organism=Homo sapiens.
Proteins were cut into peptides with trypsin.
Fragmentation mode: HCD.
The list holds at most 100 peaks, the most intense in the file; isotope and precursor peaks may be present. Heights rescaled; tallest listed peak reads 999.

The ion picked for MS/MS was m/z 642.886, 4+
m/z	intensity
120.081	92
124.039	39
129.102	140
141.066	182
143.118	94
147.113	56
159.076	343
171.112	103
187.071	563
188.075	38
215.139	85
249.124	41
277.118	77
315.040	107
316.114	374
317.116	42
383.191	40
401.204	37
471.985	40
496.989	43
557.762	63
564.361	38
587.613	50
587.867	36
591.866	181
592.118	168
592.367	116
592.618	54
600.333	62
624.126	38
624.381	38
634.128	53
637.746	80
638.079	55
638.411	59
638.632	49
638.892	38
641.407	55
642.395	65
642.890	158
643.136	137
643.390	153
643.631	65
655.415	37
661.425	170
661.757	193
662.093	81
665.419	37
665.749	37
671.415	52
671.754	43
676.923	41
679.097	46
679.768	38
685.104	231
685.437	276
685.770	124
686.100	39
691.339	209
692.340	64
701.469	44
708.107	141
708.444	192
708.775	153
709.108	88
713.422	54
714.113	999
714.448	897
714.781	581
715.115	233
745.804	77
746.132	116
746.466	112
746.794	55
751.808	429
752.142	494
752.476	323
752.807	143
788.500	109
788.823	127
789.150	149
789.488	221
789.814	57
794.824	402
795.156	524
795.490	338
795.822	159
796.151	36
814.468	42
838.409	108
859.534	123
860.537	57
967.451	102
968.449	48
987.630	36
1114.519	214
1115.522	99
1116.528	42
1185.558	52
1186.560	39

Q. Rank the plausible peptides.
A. GEELSAAAIKRIVATAKASGKKLQK (0.99)

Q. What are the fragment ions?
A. [(147.113, "y1+"), (701.469, "y6+"), (788.500, "y7+"), (859.534, "y8+"), (987.630, "y9+"), (665.419, "y13++"), (637.746, "y18+++"), (661.425, "y19+++"), (685.104, "y20+++"), (714.113, "y21+++"), (751.808, "y22+++"), (794.824, "y23+++"), (187.071, "b2+"), (316.114, "b3+"), (129.102, "y1-H2O+"), (159.076, "a2+"), (638.632, "prec-NH3++++"), (642.890, "prec++++"), (143.118, "int(VA-CO)"), (171.112, "int(VA)"), (401.204, "int(ELSA)"), (188.075, "b2+ M+1"), (317.116, "b3+ M+1"), (638.079, "y18+++ M+1"), (638.411, "y18+++ M+2"), (643.136, "prec++++ M+1"), (643.390, "prec++++ M+2"), (661.757, "y19+++ M+1"), (662.093, "y19+++ M+2"), (685.437, "y20+++ M+1"), (685.770, "y20+++ M+2"), (686.100, "y20+++ M+3"), (714.448, "y21+++ M+1"), (714.781, "y21+++ M+2"), (715.115, "y21+++ M+3"), (752.142, "y22+++ M+1"), (752.476, "y22+++ M+2"), (752.807, "y22+++ M+3"), (795.156, "y23+++ M+1"), (795.490, "y23+++ M+2"), (795.822, "y23+++ M+3"), (860.537, "y8+ M+1")]